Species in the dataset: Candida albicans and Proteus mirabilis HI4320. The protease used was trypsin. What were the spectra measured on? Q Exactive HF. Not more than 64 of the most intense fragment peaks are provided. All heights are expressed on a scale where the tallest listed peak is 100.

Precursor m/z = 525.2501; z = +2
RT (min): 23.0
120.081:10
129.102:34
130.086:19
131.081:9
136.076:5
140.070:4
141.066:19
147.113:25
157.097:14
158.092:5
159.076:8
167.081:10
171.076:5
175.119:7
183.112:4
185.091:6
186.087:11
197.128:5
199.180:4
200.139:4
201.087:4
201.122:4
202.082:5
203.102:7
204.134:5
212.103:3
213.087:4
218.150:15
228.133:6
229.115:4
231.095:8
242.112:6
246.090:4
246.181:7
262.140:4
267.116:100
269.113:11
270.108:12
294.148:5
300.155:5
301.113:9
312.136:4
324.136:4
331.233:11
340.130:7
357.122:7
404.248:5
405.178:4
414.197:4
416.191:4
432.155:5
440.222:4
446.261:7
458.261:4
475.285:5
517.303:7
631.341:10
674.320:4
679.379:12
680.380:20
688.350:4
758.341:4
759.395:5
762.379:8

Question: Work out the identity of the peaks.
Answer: y1 +K (147.113), y2 +A (218.150), y3 +L (331.233), y4 +D (446.261), y6 +NA (631.341), y7 +M (762.379), b2 +GT (159.076), y1-H2O (129.102), y1-NH3 (130.086), y2-H2O (200.139), y2-NH3 (201.122), b2-H2O (141.066), b3-H2O (270.108), a2 (131.081), int. ADL (300.155), int. NAD (301.113), int. NADL (414.197), int. MNAD (432.155)

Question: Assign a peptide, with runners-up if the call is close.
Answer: GTEMNADLAK
Confidence: 0.99
Other contenders: -

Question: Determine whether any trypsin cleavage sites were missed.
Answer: Missed cleavages: none.